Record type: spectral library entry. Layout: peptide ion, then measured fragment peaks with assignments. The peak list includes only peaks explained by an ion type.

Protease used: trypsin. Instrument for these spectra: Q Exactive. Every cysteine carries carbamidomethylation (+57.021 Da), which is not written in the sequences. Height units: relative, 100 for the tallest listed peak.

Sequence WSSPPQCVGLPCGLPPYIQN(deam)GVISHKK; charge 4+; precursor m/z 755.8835
[
110.071 / 9% "Imm-H"
129.102 / 10% "y_1-H2O+"
133.043 / 11% "Imm-C(cam)"
136.075 / 8% "Imm-Y"
159.092 / 13% "Imm-W"
256.107 / 7% "b_2-H2O+"
275.208 / 10% "y_2+"
315.112 / 58% "internal PCG"
317.127 / 12% "internal CVG"
323.172 / 16% "internal PPQ"
343.140 / 7% "b_3-H2O+"
353.193 / 8% "internal SHK"
358.176 / 8% "internal PPY"
410.204 / 8% "internal SPPQ"
412.267 / 8% "y_3+"
428.197 / 50% "internal GLPC"
471.260 / 14% "internal LPPY"
483.203 / 8% "internal PPQC"
485.219 / 8% "internal PQCV"
499.301 / 19% "y_4+"
525.250 / 28% "internal PCGLP"
599.322 / 9% "internal PPYIQ"
612.383 / 14% "y_5+"
639.296 / 9% "internal PPQCVG"
665.309 / 6% "b_6-H2O+"
683.316 / 11% "b_6+"
711.451 / 7% "y_6+"
714.346 / 12% "internal PPYIQN(deam)"
732.906 / 9% "y_13-NH3++"
741.410 / 100% "y_13++"
768.473 / 36% "y_7+"
843.350 / 13% "b_7+"
883.504 / 26% "y_8+"
955.008 / 11% "y_17++"
955.505 / 22% "y_17++ isotope"
981.426 / 12% "b_9-H2O+"
982.424 / 12% "b_9-NH3+"
993.551 / 14% "y_9-H2O+"
994.536 / 21% "y_9-NH3+"
999.439 / 20% "b_9+"
1112.526 / 13% "b_10+"
1124.647 / 8% "y_10+"
1125.649 / 9% "y_10+ isotope"
1384.766 / 17% "y_12+"
1464.798 / 10% "y_13-NH3+"
1481.823 / 40% "y_13+"
]
ID confidence: confident

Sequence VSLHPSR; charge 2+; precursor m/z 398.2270
[
110.071 / 53% "Imm-H"
112.087 / 2% "Imm-R-NH3"
158.092 / 2% "y_1-NH3+"
159.113 / 9% "a_2+"
169.097 / 1% "b_2-H2O+"
175.119 / 18% "y_1+"
187.108 / 10% "b_2+"
223.155 / 13% "internal LH-CO"
235.119 / 5% "internal HP"
248.635 / 44% "y_4++"
251.150 / 19% "internal LH"
262.151 / 4% "y_2+"
282.182 / 3% "b_3-H2O+"
305.177 / 2% "y_5++"
320.172 / 4% "internal SLH-H2O"
338.182 / 10% "internal SLH"
341.193 / 4% "y_3-H2O+"
342.177 / 6% "y_3-NH3+"
348.693 / 17% "y_6++"
359.203 / 100% "y_3+"
409.256 / 6% "a_4+"
437.251 / 4% "b_4+"
478.254 / 3% "y_4-H2O+"
479.237 / 2% "y_4-NH3+"
496.263 / 34% "y_4+"
609.347 / 14% "y_5+"
678.370 / 3% "y_6-H2O+"
679.359 / 2% "y_6-NH3+"
696.378 / 26% "y_6+"
]
ID confidence: confident